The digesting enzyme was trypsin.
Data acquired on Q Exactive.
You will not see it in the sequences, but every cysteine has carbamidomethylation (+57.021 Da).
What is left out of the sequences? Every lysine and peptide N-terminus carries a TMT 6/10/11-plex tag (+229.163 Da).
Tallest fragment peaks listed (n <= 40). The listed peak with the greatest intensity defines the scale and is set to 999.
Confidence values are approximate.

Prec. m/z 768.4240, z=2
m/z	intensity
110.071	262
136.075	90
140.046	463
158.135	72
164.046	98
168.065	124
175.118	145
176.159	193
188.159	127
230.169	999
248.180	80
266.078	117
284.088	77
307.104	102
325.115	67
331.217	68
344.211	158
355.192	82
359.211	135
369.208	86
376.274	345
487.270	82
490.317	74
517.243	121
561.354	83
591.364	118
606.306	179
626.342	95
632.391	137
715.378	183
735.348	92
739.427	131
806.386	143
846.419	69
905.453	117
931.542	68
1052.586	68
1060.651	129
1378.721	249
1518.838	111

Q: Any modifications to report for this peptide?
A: None.

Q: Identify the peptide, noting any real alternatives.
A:
  EQLDMVSQK [fairly confident]

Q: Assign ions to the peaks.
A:
230.169: tag ion
376.274: y1+
715.378: b4+
359.211: b1+
591.364: y3+
487.270: b2+
846.419: b5+
331.217: a1+

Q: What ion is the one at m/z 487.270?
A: The ion b2+ accounts for m/z 487.270: the first 2 residues (EQ), charge 1+.

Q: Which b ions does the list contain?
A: b1, b2, b4 and b5.

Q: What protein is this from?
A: Coiled-coil domain-containing protein 81 (NEMVEDRAFT_v1g168814, A7SC01), residues 574 to 582.